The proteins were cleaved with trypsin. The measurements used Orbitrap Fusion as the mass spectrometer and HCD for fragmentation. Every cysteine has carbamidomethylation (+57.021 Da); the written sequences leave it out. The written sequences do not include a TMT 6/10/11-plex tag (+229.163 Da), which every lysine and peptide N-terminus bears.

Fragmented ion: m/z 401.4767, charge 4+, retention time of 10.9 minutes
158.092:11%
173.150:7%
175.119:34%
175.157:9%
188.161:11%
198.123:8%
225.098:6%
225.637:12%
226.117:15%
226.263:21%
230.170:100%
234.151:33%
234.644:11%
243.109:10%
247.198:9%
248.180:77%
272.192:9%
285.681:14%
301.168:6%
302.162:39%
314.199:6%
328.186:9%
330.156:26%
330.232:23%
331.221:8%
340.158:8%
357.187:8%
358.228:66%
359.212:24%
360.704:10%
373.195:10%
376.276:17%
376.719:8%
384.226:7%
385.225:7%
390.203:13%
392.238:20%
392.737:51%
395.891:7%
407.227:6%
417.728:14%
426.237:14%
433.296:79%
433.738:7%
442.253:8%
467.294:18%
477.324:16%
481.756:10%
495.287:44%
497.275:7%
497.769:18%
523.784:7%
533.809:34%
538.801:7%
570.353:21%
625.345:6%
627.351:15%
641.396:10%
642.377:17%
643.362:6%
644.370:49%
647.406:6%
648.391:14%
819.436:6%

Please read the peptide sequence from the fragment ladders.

For precursor m/z 401.4767 and charge 4+: neutral mass 1601.878 Da.

y series, reading in from the C-terminus, initial value water plus a proton (19.018):
y1 376.276: +357.258 = K(+229.16)
y2 433.296: +57.020 = G
y3 570.353: +137.057 = H
y4 641.396: +71.043 = A
MH+ exceeds the last y ion by 961.49, corresponding to a gap that this step does not resolve

From the N-terminus, the b series, with one proton (1.007) as its origin:
b1 358.228: +357.221 = Q with the terminal +229.16
b2 495.287: +137.059 = H

Joining the ladders at b 495.287 and y 641.396: 467.21 = a gap that this step does not resolve

Combined: QH[gap 467.21]AHGK. These steps give only the mass of each gap.

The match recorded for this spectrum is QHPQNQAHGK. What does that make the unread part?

PQNQ weighs 467.213, for the gap of 467.21.
Total: 1601.879 Da calculated, 1601.878 Da from the precursor.

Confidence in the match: 99%
Peak annotations: tag ion at 230.170, y2 at 433.296, b1 at 358.228, b2 at 495.287, a1 at 330.232, y3 at 570.353, a2 at 467.294, y7-NH3^2 at 497.769, y1 at 376.276, b5^2 at 417.728, y3^2 at 285.681, y4 at 641.396, b6^2 at 481.756, b4^2 at 360.704, y5-NH3^2 at 376.719, y6^2 at 442.253, y5^2 at 385.225, y6-NH3^2 at 433.738